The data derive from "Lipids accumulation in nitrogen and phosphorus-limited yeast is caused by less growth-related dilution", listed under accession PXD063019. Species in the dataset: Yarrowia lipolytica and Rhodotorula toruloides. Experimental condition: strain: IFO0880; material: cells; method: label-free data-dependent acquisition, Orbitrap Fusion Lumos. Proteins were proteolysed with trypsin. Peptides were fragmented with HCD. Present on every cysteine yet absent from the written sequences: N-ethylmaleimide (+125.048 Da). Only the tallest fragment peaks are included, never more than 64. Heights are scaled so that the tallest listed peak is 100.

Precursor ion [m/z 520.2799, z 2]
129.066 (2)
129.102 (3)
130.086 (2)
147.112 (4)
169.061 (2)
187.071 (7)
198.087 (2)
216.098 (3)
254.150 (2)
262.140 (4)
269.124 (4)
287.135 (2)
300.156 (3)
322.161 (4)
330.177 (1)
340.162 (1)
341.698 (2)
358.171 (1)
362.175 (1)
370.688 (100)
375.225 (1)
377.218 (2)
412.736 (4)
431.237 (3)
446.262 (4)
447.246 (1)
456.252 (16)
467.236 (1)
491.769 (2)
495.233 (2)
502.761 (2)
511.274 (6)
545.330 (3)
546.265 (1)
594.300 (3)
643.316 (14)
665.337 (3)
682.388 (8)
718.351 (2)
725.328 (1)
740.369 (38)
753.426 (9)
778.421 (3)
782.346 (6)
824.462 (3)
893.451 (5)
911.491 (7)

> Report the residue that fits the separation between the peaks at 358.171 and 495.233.
A residue mass of 137.059, that of histidine (H), matches the observed gap of 137.062.

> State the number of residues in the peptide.
11 residues.

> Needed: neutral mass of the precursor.
(m/z − 1.00728) × 2 = 1038.545 Da.

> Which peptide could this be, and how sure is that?
GASAAHVALDK (99%)

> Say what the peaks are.
147.11 -> y(1), 262.14 -> y(2), 375.23 -> y(3), 446.26 -> y(4), 545.33 -> y(5), 682.39 -> y(6), 341.70 -> y(6)^2, 753.43 -> y(7), 377.22 -> y(7)^2, 824.46 -> y(8), 412.74 -> y(8)^2, 911.49 -> y(9), 456.25 -> y(9)^2, 491.77 -> y(10)^2, 129.07 -> b(2), 216.10 -> b(3), 287.14 -> b(4), 358.17 -> b(5), 495.23 -> b(6), 594.30 -> b(7), 665.34 -> b(8), 778.42 -> b(9), 893.45 -> b(10), 129.10 -> y(1)-H2O, 130.09 -> y(1)-NH3, 447.25 -> y(9)-H2O^2, 198.09 -> b(3)-H2O, 269.12 -> b(4)-H2O, 340.16 -> b(5)-H2O, 330.18 -> a(5), 467.24 -> a(6), 511.27 -> precursor-H2O^2
Probable co-eluting peptide: EGIPPDQQR [z=2] - 187.07 -> b(2), 300.16 -> b(3), 431.24 -> y(3), 546.27 -> y(4), 643.32 -> y(5), 740.37 -> y(6)